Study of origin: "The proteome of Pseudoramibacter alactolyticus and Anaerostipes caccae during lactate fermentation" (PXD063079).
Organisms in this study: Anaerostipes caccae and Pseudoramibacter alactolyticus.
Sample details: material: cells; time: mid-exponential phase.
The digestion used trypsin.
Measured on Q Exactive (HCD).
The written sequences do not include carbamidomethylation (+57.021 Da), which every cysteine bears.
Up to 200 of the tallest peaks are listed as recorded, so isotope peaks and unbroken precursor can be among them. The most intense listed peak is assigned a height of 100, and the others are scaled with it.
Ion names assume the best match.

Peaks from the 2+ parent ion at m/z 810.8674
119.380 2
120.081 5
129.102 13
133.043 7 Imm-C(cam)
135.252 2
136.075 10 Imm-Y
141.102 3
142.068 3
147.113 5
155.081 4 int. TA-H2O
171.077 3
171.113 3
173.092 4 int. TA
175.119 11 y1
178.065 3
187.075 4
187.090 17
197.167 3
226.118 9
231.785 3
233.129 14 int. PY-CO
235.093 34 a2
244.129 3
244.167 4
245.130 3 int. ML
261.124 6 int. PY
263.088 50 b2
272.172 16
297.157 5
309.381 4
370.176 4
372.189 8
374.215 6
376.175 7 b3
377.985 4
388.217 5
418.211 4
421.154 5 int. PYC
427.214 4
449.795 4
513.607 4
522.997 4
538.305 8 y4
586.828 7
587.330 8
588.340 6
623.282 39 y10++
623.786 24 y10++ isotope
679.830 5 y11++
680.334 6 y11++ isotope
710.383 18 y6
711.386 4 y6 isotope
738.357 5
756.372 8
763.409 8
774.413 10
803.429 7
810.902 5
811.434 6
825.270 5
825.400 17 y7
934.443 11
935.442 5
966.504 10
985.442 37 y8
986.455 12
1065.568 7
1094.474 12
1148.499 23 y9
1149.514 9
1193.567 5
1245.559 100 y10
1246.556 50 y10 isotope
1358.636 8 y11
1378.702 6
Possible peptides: {"MMLPYCDTAYVTR": "99%"}
Modified residues: only the fixed ones
Monoisotopic mass: 1619.7146 Da
Precursor error: +3.5 ppm
Matched intensity: 62%
Cleavages seen: 8 of 12
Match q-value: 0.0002
Organism: Anaerostipes caccae
Observed mass: 1619.720 Da
Order not shown by the fragments: T8-A9, Y10-T12